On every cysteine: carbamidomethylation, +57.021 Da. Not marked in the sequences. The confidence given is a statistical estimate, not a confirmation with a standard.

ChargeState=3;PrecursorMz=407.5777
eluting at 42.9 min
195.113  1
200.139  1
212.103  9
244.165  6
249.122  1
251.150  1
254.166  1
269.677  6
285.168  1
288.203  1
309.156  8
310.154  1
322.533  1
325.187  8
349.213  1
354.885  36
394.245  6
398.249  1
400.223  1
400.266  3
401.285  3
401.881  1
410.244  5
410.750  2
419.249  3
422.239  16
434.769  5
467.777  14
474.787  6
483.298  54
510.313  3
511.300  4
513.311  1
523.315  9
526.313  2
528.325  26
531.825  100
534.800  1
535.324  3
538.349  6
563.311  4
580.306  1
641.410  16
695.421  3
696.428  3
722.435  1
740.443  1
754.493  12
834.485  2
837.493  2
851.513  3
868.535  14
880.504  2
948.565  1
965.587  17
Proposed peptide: SAPPNLIQRPK (secure, 99%)
Mods: none
Formula: C54H93N17O15
Intensity explained: 82%
Protein: WW domain-binding protein 11 (WBP11, Q9Y2W2)
Residues: 535-545
Neutral mass: 1219.711 Da
Peak annotations:
ion	m/z
PP internal	195.113
PN internal	212.103
y2	244.165
QR internal	285.168
PPN internal	309.156
y8+++	322.533
PNL internal	325.187
y9+++	354.885
IQR internal	398.249
y3	400.266
PPNL internal	422.239
y7++	434.769
y8-NH3++	474.787
y8++	483.298
y4-H2O	510.313
y4-NH3	511.300
y9-NH3++	523.315
y4	528.325
y9++	531.825
PPNLI internal	535.324
b6	580.306
y5	641.410
PNLIQR internal	722.435
y6	754.493
y7-NH3	851.513
y7	868.535
y8-NH3	948.565
y8	965.587

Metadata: The specimen is from Homo sapiens. The sample: run type: fraction series; material: cell lysate tryptic digest; method: 2D SCX-RP UHPLC-MS/MS, long gradients; fraction: SCX 500 mM salt step. These are HCD spectra.